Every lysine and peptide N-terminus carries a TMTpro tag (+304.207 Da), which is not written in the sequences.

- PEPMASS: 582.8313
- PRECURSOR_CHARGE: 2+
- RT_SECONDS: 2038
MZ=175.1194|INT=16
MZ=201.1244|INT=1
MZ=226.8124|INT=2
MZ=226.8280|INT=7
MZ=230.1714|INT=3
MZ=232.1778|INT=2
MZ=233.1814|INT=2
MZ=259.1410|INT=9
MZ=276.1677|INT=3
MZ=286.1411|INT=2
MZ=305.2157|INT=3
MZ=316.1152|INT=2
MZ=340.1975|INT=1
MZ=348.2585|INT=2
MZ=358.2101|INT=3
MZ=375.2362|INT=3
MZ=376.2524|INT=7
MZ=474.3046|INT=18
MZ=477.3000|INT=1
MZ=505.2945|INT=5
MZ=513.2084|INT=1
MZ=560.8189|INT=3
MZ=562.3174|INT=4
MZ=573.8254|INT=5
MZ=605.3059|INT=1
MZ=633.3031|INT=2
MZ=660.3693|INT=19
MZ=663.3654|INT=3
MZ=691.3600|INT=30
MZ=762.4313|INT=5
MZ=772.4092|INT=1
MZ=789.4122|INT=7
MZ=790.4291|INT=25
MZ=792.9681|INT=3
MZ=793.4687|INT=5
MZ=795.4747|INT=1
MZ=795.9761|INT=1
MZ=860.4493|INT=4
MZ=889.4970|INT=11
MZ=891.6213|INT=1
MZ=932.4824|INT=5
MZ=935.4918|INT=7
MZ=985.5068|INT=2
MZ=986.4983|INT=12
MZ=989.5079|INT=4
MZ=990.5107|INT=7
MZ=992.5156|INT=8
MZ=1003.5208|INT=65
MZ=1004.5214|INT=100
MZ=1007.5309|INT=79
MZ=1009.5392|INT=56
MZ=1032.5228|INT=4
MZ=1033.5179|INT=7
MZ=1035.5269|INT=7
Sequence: AEGEVVTR, 99%
Chemical formula: C43[13C]7H86N12[15N]2O17
Calculated monoisotopic mass: 1163.6471 Da
Mass error: +0.8 ppm
Intensity explained: 31%
Bonds covered: 7 of 7
Protein match: DNA ligase (ligA, Q6MRL9)
Location: 439-446
Species: Bdellovibrio bacteriovorus
Peak assignments:
- 175.12: y(1)+
- 259.14: y(2)-NH3+
- 276.17: y(2)+
- 286.14: int(GEV)
- 305.22: cleaved tag
- 316.12: int(EGE)
- 348.26: a(1)+
- 358.21: y(3)-NH3+
- 375.24: y(3)+
- 376.25: b(1)+
- 474.30: y(4)+
- 477.30: a(2)+
- 505.29: b(2)+
- 562.32: b(3)+
- 573.83: precursor-H2O++
- 660.37: y(6)+
- 663.37: a(4)+
- 691.36: b(4)+
- 762.43: a(5)+
- 789.41: y(7)+
- 790.43: b(5)+
- 889.50: b(6)+

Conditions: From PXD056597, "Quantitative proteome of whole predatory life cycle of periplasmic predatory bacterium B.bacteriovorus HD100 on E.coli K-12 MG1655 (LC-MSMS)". The specimen is from Bdellovibrio bacteriovorus HD100. Experimental condition: strain: HD100 and K-12 MG1655; material: cell pellet; genotype: wild type; medium: Ca/HEPES buffer. Digestion of the proteins employed trypsin. Data were collected on Orbitrap Fusion Lumos.